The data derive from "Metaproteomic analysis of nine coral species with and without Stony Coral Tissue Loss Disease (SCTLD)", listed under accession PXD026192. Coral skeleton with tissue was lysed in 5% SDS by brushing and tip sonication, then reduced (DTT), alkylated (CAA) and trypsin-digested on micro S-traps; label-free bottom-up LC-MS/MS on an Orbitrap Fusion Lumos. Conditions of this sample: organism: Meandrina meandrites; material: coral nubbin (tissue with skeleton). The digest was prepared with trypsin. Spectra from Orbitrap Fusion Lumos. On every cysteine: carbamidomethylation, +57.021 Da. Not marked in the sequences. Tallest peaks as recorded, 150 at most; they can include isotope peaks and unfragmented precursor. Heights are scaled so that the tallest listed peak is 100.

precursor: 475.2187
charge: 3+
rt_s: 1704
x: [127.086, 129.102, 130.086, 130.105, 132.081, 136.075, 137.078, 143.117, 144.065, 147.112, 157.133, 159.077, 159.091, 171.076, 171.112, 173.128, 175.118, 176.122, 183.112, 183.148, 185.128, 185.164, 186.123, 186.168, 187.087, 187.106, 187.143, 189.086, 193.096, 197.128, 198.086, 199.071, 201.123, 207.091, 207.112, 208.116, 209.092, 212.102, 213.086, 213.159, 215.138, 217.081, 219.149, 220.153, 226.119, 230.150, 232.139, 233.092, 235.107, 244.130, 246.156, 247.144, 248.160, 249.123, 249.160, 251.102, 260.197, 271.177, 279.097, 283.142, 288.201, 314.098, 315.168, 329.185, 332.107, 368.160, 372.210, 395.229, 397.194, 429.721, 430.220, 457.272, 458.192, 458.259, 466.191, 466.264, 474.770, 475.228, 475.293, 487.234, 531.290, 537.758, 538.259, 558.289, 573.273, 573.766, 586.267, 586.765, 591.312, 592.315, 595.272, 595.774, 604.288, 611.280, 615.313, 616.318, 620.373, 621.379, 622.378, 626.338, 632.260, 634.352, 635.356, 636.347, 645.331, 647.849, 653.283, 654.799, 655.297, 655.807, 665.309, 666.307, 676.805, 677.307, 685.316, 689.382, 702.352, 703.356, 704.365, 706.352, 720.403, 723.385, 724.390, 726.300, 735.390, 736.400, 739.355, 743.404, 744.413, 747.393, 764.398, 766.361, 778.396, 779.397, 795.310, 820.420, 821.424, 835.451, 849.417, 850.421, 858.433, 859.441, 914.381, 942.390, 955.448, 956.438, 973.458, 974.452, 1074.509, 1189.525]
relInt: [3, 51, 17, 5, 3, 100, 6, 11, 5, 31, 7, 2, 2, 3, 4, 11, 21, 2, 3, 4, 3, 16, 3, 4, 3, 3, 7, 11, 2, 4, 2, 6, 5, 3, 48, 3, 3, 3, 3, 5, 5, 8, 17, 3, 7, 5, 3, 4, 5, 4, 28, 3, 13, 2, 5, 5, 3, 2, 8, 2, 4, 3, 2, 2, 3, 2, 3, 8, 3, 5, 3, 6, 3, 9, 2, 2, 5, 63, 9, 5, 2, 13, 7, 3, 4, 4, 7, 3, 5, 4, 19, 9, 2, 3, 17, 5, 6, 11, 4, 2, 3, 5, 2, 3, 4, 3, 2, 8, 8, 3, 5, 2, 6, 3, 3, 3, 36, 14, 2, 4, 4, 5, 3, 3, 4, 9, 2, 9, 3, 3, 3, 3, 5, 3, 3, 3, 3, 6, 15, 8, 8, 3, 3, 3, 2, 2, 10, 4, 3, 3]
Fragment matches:
175.118  y1 +R
615.313  y5
743.404  y6 +K
372.210  y6++
858.433  y7 +N[+0.9840]
429.721  y7++
973.458  y8 +D
487.234  y8++
1074.509  y9 +T
537.758  y9++
1189.525  y10 +D
595.272  y10++
235.107  b2 +SF
955.448  y8-H2O
956.438  y8-NH3
586.267  y10-H2O++
207.112  a2
314.098  int(DTD-H2O)
332.107  int(DTD)
176.122  y1 isotope
208.116  a2 isotope
430.220  y7++ isotope
538.259  y9++ isotope
586.765  y10-H2O++ isotope
595.774  y10++ isotope
616.318  y5 isotope
744.413  y6 isotope
859.441  y7 isotope
Proposed peptide: SFDTDN[+0.9840]KLDPDR, 0.99
Calculated mass: 1422.6263 Da; Precursor error: +5.6 ppm; Cleavages seen: 7 of 11; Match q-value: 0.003; Observed mass: 1422.634 Da; Order not shown by the fragments: S1-F2, L8-D11